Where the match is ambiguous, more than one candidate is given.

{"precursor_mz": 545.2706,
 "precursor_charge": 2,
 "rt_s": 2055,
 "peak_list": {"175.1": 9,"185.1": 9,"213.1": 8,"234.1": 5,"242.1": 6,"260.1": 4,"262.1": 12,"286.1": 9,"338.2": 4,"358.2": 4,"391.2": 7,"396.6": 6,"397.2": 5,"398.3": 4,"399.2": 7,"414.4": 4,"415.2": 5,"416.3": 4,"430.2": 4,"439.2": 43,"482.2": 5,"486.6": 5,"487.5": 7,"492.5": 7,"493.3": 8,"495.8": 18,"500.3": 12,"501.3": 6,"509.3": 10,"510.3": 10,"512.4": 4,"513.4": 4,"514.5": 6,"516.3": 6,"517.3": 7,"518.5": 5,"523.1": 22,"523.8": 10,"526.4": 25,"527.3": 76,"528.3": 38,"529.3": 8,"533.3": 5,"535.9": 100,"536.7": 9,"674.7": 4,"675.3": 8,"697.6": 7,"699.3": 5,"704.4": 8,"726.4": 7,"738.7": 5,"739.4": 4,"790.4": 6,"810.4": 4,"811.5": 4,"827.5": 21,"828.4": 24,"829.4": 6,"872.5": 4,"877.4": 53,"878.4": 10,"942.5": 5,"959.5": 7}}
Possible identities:
#1 VISDFHESR [confident, 99%]
Matched intensity: 50%; Protein: Aspartate--tRNA ligase (aspS, A0A1M6BWM7); Location: 323-331; Organism: Butyrivibrio fibrisolvens; Cleavage: one end was not made by the enzyme; Residues whose order the peaks leave open: none
What each peak is: y1 (175.1), a2 (185.1), b2 (213.1), y2 (262.1), y5++ (338.2), y3 (391.2), b4-H2O (397.2), b4 (415.2), y7++ (439.2), y8++ (495.8), y4 (528.3), y4 iso1 (529.3), p-H2O++ (535.9), y5 (675.3), b6 (699.3), y6 (790.4), b7-H2O (810.4), b7 (828.4), b7 iso1 (829.4), y7 (877.4), y7 iso1 (878.4)

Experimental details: Sample conditions: medium: YCFA medium. Enzymatic digestion was performed using trypsin. Fragmentation: CID. MS2 resolution: low (0.5 m/z tolerance).